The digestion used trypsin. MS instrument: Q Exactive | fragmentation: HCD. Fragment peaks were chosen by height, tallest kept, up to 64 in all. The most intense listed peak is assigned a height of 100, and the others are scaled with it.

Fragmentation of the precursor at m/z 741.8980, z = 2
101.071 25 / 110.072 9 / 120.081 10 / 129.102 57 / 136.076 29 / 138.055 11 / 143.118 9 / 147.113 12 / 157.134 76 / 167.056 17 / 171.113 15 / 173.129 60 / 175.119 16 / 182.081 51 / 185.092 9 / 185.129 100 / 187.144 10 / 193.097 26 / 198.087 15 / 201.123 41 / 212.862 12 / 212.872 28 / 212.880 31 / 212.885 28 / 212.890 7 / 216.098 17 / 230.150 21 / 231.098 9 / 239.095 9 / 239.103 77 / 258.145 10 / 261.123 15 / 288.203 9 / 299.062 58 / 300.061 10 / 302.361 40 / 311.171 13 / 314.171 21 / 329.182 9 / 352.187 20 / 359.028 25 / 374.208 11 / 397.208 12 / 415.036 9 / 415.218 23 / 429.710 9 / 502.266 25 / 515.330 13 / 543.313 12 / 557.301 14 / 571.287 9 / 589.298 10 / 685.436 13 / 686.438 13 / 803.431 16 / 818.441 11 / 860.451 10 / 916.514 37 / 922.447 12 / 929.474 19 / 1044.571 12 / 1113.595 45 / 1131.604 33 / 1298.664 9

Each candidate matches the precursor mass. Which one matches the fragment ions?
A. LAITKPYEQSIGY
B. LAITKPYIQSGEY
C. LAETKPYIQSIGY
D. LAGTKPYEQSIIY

Choice C, LAETKPYIQSIGY.

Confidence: 99%
Fragment annotation:
182.081 y1+
239.103 y2+
352.187 y3+
1298.664 y11+
185.129 b2+
314.171 b3+
415.218 b4+
543.313 b5+
803.431 b7+
916.514 b8+
1044.571 b9+
1131.604 b10+
397.208 b4-H2O+
1113.595 b10-H2O+
557.301 b10-H2O++
157.134 a2+
143.118 int(IG-CO)
171.113 int(IG)
173.129 int(SI-CO)
198.087 int(QS-H2O)
201.123 int(SI)
216.098 int(QS)
230.150 int(TK)
231.098 int(ET)
258.145 int(SIG)
261.123 int(PY)
311.171 int(IQS-H2O)
329.182 int(IQS)
374.208 int(PYI)
502.266 int(PYIQ)
589.298 int(PYIQS)
101.071 immonium Q
136.076 immonium Y